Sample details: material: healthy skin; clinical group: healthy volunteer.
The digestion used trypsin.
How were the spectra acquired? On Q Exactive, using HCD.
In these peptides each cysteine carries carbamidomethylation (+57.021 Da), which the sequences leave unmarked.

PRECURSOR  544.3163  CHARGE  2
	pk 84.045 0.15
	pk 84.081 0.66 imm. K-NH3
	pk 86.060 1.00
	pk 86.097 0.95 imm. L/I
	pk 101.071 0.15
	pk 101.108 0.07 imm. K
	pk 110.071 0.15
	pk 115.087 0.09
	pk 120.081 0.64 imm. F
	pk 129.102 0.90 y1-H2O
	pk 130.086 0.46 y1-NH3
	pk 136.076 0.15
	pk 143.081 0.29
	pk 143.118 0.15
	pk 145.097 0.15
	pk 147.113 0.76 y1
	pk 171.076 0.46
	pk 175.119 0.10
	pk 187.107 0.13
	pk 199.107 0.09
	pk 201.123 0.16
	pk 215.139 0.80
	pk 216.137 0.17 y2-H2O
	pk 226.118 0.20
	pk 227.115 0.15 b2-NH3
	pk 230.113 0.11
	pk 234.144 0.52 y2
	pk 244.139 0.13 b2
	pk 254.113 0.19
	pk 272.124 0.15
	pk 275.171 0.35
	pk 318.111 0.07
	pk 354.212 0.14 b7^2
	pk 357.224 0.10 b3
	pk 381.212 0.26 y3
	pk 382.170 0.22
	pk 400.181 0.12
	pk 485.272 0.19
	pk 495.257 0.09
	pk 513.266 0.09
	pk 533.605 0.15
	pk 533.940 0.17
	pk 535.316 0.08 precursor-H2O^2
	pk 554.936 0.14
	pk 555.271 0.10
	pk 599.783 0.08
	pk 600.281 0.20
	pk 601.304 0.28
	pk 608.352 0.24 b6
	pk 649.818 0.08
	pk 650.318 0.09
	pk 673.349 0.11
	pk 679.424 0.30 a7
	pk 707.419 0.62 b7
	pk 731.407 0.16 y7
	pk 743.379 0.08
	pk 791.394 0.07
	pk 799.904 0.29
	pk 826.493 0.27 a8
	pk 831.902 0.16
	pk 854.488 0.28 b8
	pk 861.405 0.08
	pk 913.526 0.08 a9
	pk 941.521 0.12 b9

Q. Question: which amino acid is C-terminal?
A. Residue: lysine (K).

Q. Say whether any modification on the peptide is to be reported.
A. None to report.

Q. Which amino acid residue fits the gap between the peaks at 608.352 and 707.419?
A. The difference is 99.067, which corresponds to valine (V), residue mass 99.068.

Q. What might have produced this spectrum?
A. SRIPPGVFSK (very strong)

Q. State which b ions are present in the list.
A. b2, b3, b6, b7, b8 and b9.